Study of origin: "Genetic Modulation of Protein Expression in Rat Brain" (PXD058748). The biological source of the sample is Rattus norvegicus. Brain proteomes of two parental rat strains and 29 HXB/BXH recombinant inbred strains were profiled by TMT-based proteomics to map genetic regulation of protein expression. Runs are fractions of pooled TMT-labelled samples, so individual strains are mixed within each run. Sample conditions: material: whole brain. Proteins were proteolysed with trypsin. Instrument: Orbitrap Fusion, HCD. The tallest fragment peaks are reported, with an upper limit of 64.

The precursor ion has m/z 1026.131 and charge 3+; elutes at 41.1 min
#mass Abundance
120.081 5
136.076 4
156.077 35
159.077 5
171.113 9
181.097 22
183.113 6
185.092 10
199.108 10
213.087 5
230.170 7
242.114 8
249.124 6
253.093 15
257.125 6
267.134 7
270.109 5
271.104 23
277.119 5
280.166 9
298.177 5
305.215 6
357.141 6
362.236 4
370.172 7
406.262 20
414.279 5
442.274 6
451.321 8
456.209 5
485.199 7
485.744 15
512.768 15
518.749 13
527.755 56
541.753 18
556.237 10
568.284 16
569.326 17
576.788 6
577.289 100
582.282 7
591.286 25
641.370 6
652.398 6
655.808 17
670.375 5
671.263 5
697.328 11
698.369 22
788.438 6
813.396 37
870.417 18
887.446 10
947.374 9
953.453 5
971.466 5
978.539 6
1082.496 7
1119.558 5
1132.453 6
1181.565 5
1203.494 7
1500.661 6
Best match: (tmtpro)-TYEDGM(ox)EVETTPTVAGQFEDADVDH
Chance of being right: 0.90
Modifications: a TMTpro tag on the N-terminus and oxidation on M6
Molecular formula: C124[13C]7H195N29[15N]2O52S
Calculated monoisotopic mass: 3075.3464 Da
Bonds covered: 15 of 24
Protein match: Methylosome subunit pICln (Clns1a, Q04753)
Location: 212-236
Taxon: Rattus norvegicus
Observed mass: 3075.371 Da
Residues whose order the peaks leave open: M6-T11, P12-V14, G16-Q17, F18-E19
Ions assigned: imm F = 120.081 | imm Y = 136.076 | y1 = 156.077 | y2-H2O = 253.093 | int AGQ = 257.125 | y2 = 271.104 | int PTV-H2O = 280.166 | int PTV = 298.177 | cleaved tag = 305.215 | y3 = 370.172 | b1 = 406.262 | y4 = 485.199 | y5 = 556.237 | b2 = 569.326 | a3 = 670.375 | y6 = 671.263 | b3 = 698.369 | b4 = 813.396 | b5 = 870.417 | y8 = 947.374 | b6-CH4SO = 953.453 | b7-CH4SO = 1082.496 | y10 = 1132.453 | b8-CH4SO = 1181.565 | y11 = 1203.494 | y14 = 1500.661